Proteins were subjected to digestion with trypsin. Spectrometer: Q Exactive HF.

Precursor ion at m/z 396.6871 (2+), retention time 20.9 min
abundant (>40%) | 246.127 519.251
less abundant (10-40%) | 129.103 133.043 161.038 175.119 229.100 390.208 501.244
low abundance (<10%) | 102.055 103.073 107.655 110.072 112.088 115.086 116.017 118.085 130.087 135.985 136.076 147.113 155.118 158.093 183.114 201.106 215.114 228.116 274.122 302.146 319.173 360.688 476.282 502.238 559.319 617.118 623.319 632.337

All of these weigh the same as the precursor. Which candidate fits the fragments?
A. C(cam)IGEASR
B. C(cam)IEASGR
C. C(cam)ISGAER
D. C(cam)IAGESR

B (C(cam)IEASGR). The counts of b and y ions that match are 4 for A, 6 for B, 4 for C and 4 for D.

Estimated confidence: 0.99
Assigned peaks: imm(E) 102.055, imm(R-NH3) 112.088, a1 133.043, y1-NH3 158.093, y1 175.119, y2-NH3 215.114, a2 246.127, b2 274.122, y3-NH3 302.146, y3 319.173, y4 390.208, y5-H2O 501.244, y5 519.251, y6 632.337